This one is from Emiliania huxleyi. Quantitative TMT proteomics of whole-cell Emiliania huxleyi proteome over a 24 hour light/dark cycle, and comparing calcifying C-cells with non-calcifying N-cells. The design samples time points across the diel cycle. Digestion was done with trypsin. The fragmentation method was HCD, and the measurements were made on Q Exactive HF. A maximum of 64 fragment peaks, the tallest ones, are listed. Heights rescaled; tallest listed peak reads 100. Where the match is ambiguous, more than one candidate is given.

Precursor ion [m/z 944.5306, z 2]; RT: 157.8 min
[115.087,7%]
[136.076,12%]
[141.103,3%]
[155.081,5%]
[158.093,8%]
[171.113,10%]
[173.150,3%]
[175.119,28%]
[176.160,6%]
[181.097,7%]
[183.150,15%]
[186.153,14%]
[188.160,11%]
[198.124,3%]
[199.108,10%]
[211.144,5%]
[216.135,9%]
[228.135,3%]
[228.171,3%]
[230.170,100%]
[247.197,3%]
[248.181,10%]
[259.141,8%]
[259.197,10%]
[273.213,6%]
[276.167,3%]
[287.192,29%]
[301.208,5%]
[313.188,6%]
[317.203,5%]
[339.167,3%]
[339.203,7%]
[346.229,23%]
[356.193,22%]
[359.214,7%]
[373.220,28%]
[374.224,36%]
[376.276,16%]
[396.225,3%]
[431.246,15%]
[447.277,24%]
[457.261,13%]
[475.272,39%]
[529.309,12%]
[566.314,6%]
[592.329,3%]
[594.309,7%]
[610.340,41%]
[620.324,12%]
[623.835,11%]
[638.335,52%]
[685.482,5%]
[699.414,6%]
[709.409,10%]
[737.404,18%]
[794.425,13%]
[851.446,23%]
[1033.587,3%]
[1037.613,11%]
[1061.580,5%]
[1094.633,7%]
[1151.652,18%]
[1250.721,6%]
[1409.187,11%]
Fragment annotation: y1 +R at 175.119 | y2 +T at 276.167 | y3 +P at 373.220 | y5 +GV at 529.309 | y7 +GL at 699.414 | y10 +PLQ at 1037.613 | y11 +G at 1094.633 | y12 +G at 1151.652 | y13 +V at 1250.721 | b1 +[+229.1629]-G at 287.192 | b2 +S at 374.224 | b3 +T at 475.272 | b4 +Y at 638.335 | b5 +V at 737.404 | b6 +G at 794.425 | b7 +G at 851.446 | b9 +PL at 1061.580 | y1-NH3 at 158.093 | y2-NH3 at 259.141 | y3-NH3 at 356.193 | b3-H2O at 457.261 | b4-H2O at 620.324 | a1 at 259.197 | a2 at 346.229 | a3 at 447.277 | a4 at 610.340 | a5 at 709.409 | a9 at 1033.587 | internal GP at 155.081 | internal GL at 171.113 | internal PT-H2O at 181.097 | internal PL-CO at 183.150 | internal PT at 199.108 | internal PL at 211.144 | internal GLG at 228.135 | internal PLQ at 339.203 | internal GPLQ at 396.225 | Imm-Y at 136.076 | whole tag at 230.170
Rank 1: [+229.1629]-GSTYVGGPLQGLGVPTR [very strong, 99%]
Elemental formula: C81[13C]4H139N22[15N]O25
Precursor mass error: +2.6 ppm